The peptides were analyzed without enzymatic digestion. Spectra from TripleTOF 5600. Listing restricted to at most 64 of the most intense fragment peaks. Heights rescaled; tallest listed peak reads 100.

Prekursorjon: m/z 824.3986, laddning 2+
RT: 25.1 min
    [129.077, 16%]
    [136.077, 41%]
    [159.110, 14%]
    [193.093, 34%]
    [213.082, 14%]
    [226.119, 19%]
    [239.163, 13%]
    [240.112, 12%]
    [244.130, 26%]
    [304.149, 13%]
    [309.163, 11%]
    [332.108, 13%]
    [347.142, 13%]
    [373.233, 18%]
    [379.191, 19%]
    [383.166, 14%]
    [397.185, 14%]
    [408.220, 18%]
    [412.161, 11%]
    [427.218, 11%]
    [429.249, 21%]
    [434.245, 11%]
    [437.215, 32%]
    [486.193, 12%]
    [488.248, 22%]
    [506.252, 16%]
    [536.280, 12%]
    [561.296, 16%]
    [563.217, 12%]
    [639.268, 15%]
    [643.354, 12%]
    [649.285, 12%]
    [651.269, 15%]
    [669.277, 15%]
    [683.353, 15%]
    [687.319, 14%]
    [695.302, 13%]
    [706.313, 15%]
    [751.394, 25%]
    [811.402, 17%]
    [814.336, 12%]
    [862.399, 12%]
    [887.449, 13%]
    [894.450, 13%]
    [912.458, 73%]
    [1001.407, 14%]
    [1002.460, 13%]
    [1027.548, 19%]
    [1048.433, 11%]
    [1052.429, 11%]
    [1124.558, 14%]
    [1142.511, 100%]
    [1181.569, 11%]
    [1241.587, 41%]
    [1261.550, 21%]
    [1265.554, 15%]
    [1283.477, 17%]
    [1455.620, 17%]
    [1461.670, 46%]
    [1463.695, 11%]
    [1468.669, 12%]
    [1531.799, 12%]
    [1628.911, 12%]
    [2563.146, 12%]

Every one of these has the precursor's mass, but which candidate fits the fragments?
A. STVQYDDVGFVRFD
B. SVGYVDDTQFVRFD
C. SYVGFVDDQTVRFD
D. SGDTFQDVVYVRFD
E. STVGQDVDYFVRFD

Final answer: B, SVGYVDDTQFVRFD. Matched b and y ions per candidate: 3 for A, 9 for B, 3 for C, 2 for D and 4 for E.

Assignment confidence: high, 99%
Fragment matches: y3 = 437.215, y4 = 536.280, y5 = 683.353, y6 = 811.402, y7 = 912.458, y9 = 1142.511, y10 = 1241.587, y12 = 1461.670, b3 = 244.130, y7-H2O = 894.450, b3-H2O = 226.119, b5-H2O = 488.248, a2 = 159.110, int DDT = 332.108, imm(Y) = 136.077